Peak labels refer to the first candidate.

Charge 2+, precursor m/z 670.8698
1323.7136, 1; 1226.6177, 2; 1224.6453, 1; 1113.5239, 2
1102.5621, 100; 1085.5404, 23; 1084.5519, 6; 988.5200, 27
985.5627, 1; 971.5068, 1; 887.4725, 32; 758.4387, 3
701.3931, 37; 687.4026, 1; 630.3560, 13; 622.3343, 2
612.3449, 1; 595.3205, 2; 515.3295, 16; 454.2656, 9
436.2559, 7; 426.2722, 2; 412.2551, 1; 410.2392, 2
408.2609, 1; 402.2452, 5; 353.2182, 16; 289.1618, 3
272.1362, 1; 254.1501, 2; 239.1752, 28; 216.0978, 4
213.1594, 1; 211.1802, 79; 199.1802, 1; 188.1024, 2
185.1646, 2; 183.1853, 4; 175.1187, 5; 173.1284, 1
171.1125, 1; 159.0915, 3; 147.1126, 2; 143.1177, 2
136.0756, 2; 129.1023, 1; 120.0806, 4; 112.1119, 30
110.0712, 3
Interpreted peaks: 175.1187 is y1 +R; 289.1618 is y2 +N; 402.2452 is y3 +I; 515.3295 is y4 +I; 630.3560 is y5 +D; 701.3931 is y6 +A; 887.4725 is y7 +W; 988.5200 is y8 +T; 1102.5621 is y9 +N; 239.1752 is b2 +(+26.02)-VI; 353.2182 is b3 +N; 454.2656 is b4 +T; 272.1362 is y2-NH3; 612.3449 is y5-H2O; 1084.5519 is y9-H2O; 1085.5404 is y9-NH3; 436.2559 is b4-H2O; 622.3343 is b5-H2O; 211.1802 is a2; 426.2722 is a4; 188.1024 is int NT-CO; 216.0978 is int NT; 159.0915 is imm. W
Potential peptides:
  (+26.02)-VINTWADIINR (confidence 75%)
  none of these (confidence 25%)

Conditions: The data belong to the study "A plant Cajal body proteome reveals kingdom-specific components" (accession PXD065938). Species: Nicotiana benthamiana. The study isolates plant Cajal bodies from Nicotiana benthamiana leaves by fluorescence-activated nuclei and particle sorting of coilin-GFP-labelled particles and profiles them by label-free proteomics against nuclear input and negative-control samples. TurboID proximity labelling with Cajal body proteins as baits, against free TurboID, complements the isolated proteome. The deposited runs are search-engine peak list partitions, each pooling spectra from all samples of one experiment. The sample: material: leaf nuclear fractions and isolated Cajal bodies; extract: fluorescence-activated sorted nuclei and particles, crosslink reversed; method: label-free, Orbitrap Exploris 480, top20 HCD; pooled peak list. Proteolytic enzyme: trypsin. The peak lists were processed by MaxQuant, which moves fragments of known charge to their 1+ m/z.